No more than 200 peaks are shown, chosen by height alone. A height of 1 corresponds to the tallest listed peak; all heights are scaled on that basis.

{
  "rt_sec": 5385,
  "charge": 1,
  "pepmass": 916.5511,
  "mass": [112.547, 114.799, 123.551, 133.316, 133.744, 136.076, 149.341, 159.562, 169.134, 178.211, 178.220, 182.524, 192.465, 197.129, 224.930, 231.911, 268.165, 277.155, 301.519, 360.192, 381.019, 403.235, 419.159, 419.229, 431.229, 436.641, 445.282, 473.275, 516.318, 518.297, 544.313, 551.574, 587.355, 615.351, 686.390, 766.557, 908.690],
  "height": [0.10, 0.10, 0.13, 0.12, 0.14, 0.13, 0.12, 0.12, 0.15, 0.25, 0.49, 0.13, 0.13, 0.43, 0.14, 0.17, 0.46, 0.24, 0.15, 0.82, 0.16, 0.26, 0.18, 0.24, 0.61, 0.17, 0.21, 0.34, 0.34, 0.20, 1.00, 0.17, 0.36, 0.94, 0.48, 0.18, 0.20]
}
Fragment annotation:
268.17	b(3) +APV
431.23	b(4) +Y
544.31	b(5) +L
615.35	b(6) +A
686.39	b(7) +A
403.24	a(4)
516.32	a(5)
587.36	a(6)
360.19	PVY internal
419.23	YLAA internal
473.28	PVYL internal
136.08	Y immonium
Rank 1: APVYLAAVL, 90%
Matched intensity: 56%; Bonds covered: 5 of 8; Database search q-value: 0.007; Neutral mass: 915.544 Da

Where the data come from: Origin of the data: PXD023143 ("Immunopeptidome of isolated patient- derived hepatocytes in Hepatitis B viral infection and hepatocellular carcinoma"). This one is from Homo sapiens. Recorded for this sample: extract: HLA-I bound peptides (immunoprecipitation). Undigested sample; no protease applied. Fragmentation by HCD; spectra measured on Orbitrap Fusion Lumos.